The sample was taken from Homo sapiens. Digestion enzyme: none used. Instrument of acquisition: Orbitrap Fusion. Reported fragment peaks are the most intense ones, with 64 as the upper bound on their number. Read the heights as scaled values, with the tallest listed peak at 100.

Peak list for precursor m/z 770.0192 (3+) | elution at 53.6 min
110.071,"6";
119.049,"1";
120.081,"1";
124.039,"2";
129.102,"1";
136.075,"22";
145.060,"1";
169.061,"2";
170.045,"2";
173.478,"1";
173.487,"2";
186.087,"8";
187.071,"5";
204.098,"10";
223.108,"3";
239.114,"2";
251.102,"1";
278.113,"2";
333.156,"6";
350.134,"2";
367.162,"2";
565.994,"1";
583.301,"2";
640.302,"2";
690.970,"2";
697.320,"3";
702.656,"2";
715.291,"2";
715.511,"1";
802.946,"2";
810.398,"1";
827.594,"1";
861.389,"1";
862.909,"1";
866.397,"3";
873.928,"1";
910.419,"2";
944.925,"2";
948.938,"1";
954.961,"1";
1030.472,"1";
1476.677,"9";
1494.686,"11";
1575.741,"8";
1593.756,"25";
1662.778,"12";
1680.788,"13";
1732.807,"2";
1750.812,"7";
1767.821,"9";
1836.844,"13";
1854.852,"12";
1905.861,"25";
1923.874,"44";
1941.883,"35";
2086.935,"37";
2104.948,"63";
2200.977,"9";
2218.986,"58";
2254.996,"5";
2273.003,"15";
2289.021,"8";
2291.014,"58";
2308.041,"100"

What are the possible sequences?
GQFIHTNWTGHGGTVSSSSYNA, 99%

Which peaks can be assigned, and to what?
2308.041 [p] | 2104.948 [b20] | 2218.986 [b21] | 1923.874 [b19-H2O] | 2086.935 [b20-H2O] | 1941.883 [b19] | 1593.756 [b15] | 136.075 [imm(Y)] | 1680.788 [b16] | 1836.844 [b18-H2O] | 1854.852 [b18] | 1662.778 [b16-H2O] | 1494.686 [b14] | 204.098 [y2] | 2200.977 [b21-H2O] | 1767.821 [b17] | 1476.677 [b14-H2O] | 186.087 [b2] | 1575.741 [b15-H2O] | 333.156 [b3] | 110.071 [imm(H)] | 187.071 [y2-NH3] | 223.108 [internal SY-CO] | 697.320 [b13++] | 169.061 [b2-NH3] | 715.291 [y7] | 278.113 [internal YN] | 583.301 [b5] | 640.302 [b11++] | 239.114 [internal HT] | 350.134 [y3-NH3] | 367.162 [y3] | 120.081 [imm(F)] | 251.102 [internal SY]

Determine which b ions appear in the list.
b2, b3, b5, b11, b13, b14, b15, b16, b17, b18, b19, b20 and b21.

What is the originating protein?
6-phosphogluconate dehydrogenase, decarboxylating (PGD, P52209), residues 462 to 483.

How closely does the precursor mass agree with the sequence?
Using the theoretical m/z of 770.0174, one obtains an error of +2.3 ppm.